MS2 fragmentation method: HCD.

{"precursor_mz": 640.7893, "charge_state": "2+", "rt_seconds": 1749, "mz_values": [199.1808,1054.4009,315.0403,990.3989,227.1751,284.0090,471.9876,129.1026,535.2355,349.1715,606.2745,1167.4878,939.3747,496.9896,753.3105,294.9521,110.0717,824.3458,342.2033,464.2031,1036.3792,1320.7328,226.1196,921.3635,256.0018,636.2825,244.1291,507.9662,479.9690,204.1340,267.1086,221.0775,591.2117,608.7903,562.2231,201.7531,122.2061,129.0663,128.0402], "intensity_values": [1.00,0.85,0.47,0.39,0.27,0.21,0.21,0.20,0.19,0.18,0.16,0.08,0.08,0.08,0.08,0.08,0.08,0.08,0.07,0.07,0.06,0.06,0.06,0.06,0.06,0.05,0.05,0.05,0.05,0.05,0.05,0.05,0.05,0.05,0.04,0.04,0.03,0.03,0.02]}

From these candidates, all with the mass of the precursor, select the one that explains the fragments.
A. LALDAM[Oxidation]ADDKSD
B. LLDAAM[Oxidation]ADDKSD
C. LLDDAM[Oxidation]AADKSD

Answer: C

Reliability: confident, 99%
Explained peaks: {"a2": 199.18, "y2": 221.08, "b2": 227.18, "internal-DK": 244.13, "b3": 342.20, "y3": 349.17, "y4": 464.20, "y5": 535.24, "y6": 606.27, "precursor-CH4SO 2+": 608.79, "y7": 753.31, "y8": 824.35, "y9-H2O": 921.36, "y9": 939.37, "y10-CH4SO": 990.40, "y10": 1054.40, "y11": 1167.49}